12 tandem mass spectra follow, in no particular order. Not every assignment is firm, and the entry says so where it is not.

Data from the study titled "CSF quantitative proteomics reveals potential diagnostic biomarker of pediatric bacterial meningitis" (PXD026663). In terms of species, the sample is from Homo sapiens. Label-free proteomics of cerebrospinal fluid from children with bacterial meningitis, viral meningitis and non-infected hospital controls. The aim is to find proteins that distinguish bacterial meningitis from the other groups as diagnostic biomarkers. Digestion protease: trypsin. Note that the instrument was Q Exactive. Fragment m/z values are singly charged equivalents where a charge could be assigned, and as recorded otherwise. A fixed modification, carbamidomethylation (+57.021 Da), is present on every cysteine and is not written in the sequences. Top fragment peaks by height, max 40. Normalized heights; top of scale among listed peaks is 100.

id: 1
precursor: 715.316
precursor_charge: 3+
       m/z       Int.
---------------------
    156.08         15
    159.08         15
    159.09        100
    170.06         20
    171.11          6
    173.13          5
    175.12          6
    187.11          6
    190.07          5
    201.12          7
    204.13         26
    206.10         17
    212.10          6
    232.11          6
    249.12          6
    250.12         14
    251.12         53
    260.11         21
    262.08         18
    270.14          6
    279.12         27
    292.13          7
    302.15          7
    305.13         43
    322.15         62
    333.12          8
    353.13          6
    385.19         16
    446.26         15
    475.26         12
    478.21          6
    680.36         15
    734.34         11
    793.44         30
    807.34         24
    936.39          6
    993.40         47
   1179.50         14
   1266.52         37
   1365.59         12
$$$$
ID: WYQMGIVSWGEGCDRDGK
Probability correct: 99%
Mods: only the fixed ones | Formula: C93H134N26O29S2 | Theoretical neutral mass: 2142.9251 Da | Cleavages seen: 9 of 17 | Neutral mass: 2142.926 Da
Labelled peaks: 159.09 is imm(W); 171.11 is internal-GI; 187.11 is y2-NH3; 204.13 is y2; 232.11 is internal-QM-CO; 260.11 is internal-QM; 292.13 is internal-YQ; 302.15 is internal-MGI; 322.15 is a2; 475.26 is y4; 478.21 is b3; 807.34 is y7; 936.39 is y8; 993.40 is y9; 1179.50 is y10; 1266.52 is y11; 1365.59 is y12

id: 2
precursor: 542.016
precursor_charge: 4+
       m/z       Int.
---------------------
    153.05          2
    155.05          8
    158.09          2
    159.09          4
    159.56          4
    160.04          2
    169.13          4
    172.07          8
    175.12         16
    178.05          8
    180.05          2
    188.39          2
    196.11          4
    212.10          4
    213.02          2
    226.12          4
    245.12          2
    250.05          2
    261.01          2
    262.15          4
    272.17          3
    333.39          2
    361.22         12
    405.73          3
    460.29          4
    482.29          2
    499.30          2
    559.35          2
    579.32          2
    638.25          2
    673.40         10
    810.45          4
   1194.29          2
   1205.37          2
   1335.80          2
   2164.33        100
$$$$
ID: GNSDKPVNDNQWHNVVVSR
Probability correct: 90%
Mods: none | Formula: C91H141N31O31 | Theoretical neutral mass: 2164.0410 Da | Cleavages seen: 8 of 18 | Protein: Neurexin-2 (NRXN2, Q9P2S2) | Position in protein: 990-1008 | Neutral mass: 2164.035 Da
Labelled peaks: 155.05 is b2-NH3; 158.09 is y1-NH3; 159.09 is imm(W); 172.07 is b2; 175.12 is y1; 245.12 is y2-NH3; 262.15 is y2; 361.22 is y3; 405.73 is y7^2; 460.29 is y4; 559.35 is y5; 673.40 is y6; 810.45 is y7

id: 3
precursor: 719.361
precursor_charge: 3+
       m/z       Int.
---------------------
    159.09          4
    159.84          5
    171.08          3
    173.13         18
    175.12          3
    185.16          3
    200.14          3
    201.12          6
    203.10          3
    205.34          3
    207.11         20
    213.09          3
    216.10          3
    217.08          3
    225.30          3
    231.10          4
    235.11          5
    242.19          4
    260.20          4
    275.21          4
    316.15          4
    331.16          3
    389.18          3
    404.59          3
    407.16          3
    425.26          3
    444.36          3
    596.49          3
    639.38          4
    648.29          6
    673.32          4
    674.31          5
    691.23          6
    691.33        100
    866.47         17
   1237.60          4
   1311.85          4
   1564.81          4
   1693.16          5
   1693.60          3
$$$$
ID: AKKAFDNPDYWNHSLPPR
Probability correct: 60%
Neutral mass: 2155.061 Da
Labelled peaks: 159.09 is imm(W); 175.12 is y1; 200.14 is b2; 691.33 is y11^2

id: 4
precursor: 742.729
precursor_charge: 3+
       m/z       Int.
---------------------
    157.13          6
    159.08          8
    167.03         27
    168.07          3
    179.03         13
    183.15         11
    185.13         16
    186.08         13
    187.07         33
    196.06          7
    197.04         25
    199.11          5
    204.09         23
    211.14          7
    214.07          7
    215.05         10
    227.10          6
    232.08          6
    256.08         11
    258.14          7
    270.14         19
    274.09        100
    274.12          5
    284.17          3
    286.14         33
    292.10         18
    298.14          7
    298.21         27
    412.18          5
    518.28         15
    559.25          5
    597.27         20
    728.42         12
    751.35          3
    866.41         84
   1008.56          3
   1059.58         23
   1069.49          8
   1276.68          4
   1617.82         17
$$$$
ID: GEVLPLPEANFPSFPLPHHK
Probability correct: 90%
Mods: none | Formula: C106H156N26O27 | Theoretical neutral mass: 2225.1633 Da | Cleavages seen: 7 of 19 | Protein: Histidine-rich glycoprotein (HRG, P04196) | Position in protein: 467-486 | Neutral mass: 2225.165 Da
Labelled peaks: 159.08 is a2; 187.07 is b2; 258.14 is a3; 284.17 is y2; 286.14 is b3; 298.14 is internal-PEA; 412.18 is internal-PEAN; 518.28 is y4; 559.25 is internal-PEANF; 728.42 is y6; 1059.58 is y9; 1617.82 is y14

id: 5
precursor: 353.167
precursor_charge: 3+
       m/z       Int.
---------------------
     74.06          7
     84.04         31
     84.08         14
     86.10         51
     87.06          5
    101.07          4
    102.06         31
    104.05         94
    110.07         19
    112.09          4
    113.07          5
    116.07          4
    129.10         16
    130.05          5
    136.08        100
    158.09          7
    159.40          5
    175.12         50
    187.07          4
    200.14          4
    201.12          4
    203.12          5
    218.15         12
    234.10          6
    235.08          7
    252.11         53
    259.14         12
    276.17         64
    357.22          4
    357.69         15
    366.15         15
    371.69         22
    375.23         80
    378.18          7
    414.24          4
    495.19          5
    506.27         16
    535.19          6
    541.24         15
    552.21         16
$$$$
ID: NHNEGMVTR
Probability correct: 99%
Mods: none | Formula: C41H68N16O15S | Theoretical neutral mass: 1056.4771 Da | Cleavages seen: 7 of 8 | Protein: Secretogranin-1 (CHGB, P05060) | Position in protein: 27-35 | Neutral mass: 1056.479 Da
Labelled peaks: 74.06 is imm(T); 84.04 is imm(E-H2O); 87.06 is a1; 102.06 is imm(E); 104.05 is imm(M); 110.07 is imm(H); 112.09 is imm(R-NH3); 158.09 is y1-NH3; 175.12 is y1; 187.07 is internal-EG; 201.12 is internal-VT; 235.08 is b2-NH3; 252.11 is b2; 259.14 is y2-NH3; 276.17 is y2; 357.22 is y3-H2O; 366.15 is b3; 375.23 is y3; 495.19 is b4; 506.27 is y4; 535.19 is b5-NH3; 552.21 is b5

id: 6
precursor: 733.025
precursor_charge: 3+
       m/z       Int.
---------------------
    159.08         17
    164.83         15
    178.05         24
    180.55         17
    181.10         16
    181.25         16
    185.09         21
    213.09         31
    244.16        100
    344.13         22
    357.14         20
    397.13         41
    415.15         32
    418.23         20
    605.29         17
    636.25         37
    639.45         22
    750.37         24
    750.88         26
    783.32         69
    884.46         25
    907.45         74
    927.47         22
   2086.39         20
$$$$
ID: MPDSGPLPETHKFGEGVSSPK
Probability correct: 90%
Mods: none | Formula: C96H149N25O32S | Theoretical neutral mass: 2196.0521 Da | Cleavages seen: 5 of 20 | Protein: Neurosecretory protein VGF (VGF, O15240) | Position in protein: 235-255 | Neutral mass: 2196.053 Da
Labelled peaks: 244.16 is y2; 344.13 is b3; 357.14 is internal-PDSG; 418.23 is y4; 750.37 is y14^2; 750.88 is y14^2 M+1; 907.45 is y9; 927.47 is y18^2

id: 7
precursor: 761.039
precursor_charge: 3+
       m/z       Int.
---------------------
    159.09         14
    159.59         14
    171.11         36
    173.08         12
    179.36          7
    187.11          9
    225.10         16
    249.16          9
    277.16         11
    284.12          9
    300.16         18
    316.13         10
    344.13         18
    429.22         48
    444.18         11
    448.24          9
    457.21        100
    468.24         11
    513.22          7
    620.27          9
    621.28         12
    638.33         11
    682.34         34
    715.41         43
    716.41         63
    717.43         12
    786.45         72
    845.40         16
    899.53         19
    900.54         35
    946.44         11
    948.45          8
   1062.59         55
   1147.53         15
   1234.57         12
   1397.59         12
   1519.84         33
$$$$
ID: GLEWVSVIYSGGSTYYADSVK
Probability correct: 90%
Mods: none | Formula: C105H153N23O34 | Theoretical neutral mass: 2280.0950 Da | Cleavages seen: 8 of 20 | Protein: Immunoglobulin heavy variable 3-53 (IGHV3-53, P01767) | Position in protein: 63-83 | Neutral mass: 2280.095 Da
Labelled peaks: 159.09 is imm(W); 171.11 is b2; 300.16 is b3; 448.24 is y4; 682.34 is y6; 845.40 is y7; 946.44 is y8; 1147.53 is y11; 1234.57 is y12

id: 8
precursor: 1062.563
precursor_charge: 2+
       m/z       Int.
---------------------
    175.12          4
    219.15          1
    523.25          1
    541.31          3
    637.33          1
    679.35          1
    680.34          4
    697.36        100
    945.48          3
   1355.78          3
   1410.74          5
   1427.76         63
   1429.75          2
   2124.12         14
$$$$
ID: RAALEGFLAALQADPPQAER
Probability correct: 60%
Neutral mass: 2123.111 Da
Labelled peaks: 175.12 is y1; 523.25 is internal-PPQAE; 541.31 is b5; 679.35 is y6-H2O; 680.34 is y6-NH3; 697.36 is y6; 1410.74 is b14-NH3; 1427.76 is b14; 2124.12 is parent

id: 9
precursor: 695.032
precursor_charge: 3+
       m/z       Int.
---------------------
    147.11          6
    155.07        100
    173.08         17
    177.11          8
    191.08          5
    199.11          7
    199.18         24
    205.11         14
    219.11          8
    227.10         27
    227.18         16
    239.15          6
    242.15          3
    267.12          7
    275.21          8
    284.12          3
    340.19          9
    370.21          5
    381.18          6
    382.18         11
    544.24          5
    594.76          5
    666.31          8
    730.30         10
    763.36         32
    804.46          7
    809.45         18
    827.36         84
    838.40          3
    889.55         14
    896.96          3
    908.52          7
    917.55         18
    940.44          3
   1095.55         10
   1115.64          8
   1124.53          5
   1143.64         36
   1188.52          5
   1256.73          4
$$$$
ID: LIESLFTIQKM(+15.99)IMDQEK
Probability correct: 85%
Mods: oxidation on M11 | Formula: C92H155N21O29S2 | Theoretical neutral mass: 2082.0741 Da | Cleavages seen: 5 of 16 | Protein: General transcription factor 3C polypeptide 1 (GTF3C1, Q12789) | Position in protein: 630-646 | Neutral mass: 2082.074 Da
Labelled peaks: 147.11 is y1; 199.18 is a2; 227.18 is b2; 382.18 is y6^2; 763.36 is y6; 804.46 is b7; 917.55 is b8; 1256.73 is b11-CH4SO

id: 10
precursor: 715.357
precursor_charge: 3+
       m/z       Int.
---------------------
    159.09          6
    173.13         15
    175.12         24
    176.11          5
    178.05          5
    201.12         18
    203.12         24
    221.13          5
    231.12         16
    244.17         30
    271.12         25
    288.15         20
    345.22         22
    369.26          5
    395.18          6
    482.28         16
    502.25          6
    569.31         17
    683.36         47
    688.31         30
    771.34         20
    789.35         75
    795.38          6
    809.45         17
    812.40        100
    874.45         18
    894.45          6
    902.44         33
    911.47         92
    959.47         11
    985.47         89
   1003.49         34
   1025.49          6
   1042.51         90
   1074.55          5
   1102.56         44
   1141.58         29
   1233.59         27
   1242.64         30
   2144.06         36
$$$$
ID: MRPSTDTITVMVENSHGLR
Probability correct: 99%
Mods: none | Formula: C88H150N28O30S2 | Theoretical neutral mass: 2143.0514 Da | Cleavages seen: 13 of 18 | Neutral mass: 2143.049 Da
Labelled peaks: 173.13 is internal-TV-CO; 175.12 is y1; 201.12 is internal-TV; 203.12 is internal-VM-CO; 231.12 is internal-VM; 271.12 is b2-NH3; 288.15 is b2; 345.22 is y3; 395.18 is b7^2; 482.28 is y4; 502.25 is b9^2; 569.31 is y5; 683.36 is y6; 688.31 is b6; 771.34 is b7-H2O; 789.35 is b7; 795.38 is y7-NH3; 812.40 is y7; 874.45 is a8; 894.45 is y8-NH3; 902.44 is b8; 911.47 is y8; 985.47 is b18^2; 1003.49 is b9; 1025.49 is y9-NH3; 1042.51 is y9; 1102.56 is b10; 1141.58 is y10; 1233.59 is b11; 1242.64 is y11; 2144.06 is parent

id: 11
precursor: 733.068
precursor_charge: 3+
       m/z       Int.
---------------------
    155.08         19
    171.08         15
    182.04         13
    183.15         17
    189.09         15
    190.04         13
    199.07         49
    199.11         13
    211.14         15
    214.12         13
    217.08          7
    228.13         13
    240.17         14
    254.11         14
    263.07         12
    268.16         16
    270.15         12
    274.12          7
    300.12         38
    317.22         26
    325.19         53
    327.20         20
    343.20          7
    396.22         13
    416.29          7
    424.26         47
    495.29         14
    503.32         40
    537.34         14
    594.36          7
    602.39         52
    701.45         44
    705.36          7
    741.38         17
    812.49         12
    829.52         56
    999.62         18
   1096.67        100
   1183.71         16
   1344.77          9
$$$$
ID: DTTPLNVLCSPGIQVVSVGIK
Probability correct: 99%
Mods: only the fixed ones | Formula: C96H165N25O31S | Theoretical neutral mass: 2196.1824 Da | Cleavages seen: 11 of 20 | Protein: Collagen alpha-1(VI) chain (COL6A1, P12109) | Position in protein: 737-757 | Neutral mass: 2196.182 Da
Labelled peaks: 155.08 is internal-PG; 183.15 is internal-PL-CO; 189.09 is a2; 199.07 is b2-H2O; 199.11 is internal-TP; 211.14 is internal-PL; 214.12 is internal-NV; 217.08 is b2; 228.13 is internal-LN; 268.16 is internal-PGI; 274.12 is internal-LC; 300.12 is b3-H2O; 317.22 is y3; 325.19 is internal-PLN; 327.20 is internal-LNV; 343.20 is internal-VSVG; 396.22 is internal-PGIQ; 416.29 is y4; 424.26 is internal-PLNV; 495.29 is internal-PGIQV; 503.32 is y5; 537.34 is internal-PLNVL; 594.36 is internal-PGIQVV; 602.39 is y6; 701.45 is y7; 741.38 is b7; 812.49 is y8-NH3; 829.52 is y8; 999.62 is y10; 1096.67 is y11; 1183.71 is y12

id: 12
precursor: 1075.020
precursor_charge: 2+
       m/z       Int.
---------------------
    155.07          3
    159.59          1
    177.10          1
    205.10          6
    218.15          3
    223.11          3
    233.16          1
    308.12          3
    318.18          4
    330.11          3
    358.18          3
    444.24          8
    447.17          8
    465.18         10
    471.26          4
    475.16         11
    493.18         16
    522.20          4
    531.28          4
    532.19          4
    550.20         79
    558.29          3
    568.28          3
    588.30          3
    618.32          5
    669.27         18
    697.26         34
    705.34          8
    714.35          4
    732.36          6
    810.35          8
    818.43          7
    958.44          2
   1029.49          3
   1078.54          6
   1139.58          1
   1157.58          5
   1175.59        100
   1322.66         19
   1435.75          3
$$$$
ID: QMSYGFLFPPYLSSSPEAK
Probability correct: 99%
Mods: none | Formula: C101H145N21O29S | Theoretical neutral mass: 2148.0238 Da | Cleavages seen: 10 of 18 | Protein: Autotaxin (ENPP2, Q13822) | Position in protein: 675-693 | Neutral mass: 2148.025 Da
Labelled peaks: 177.10 is internal-GF-CO; 205.10 is internal-GF; 218.15 is y2; 308.12 is internal-SYG; 318.18 is internal-GFL; 330.11 is b3-NH3; 358.18 is internal-PPY; 444.24 is y4; 471.26 is internal-PPYL; 493.18 is b4-NH3; 531.28 is y5; 550.20 is b5-NH3; 558.29 is internal-PPYLS; 588.30 is y11^2; 618.32 is y6; 697.26 is b6-NH3; 705.34 is y7; 810.35 is b7-NH3; 818.43 is y8; 1078.54 is y10; 1157.58 is y11-H2O; 1175.59 is y11; 1322.66 is y12; 1435.75 is y13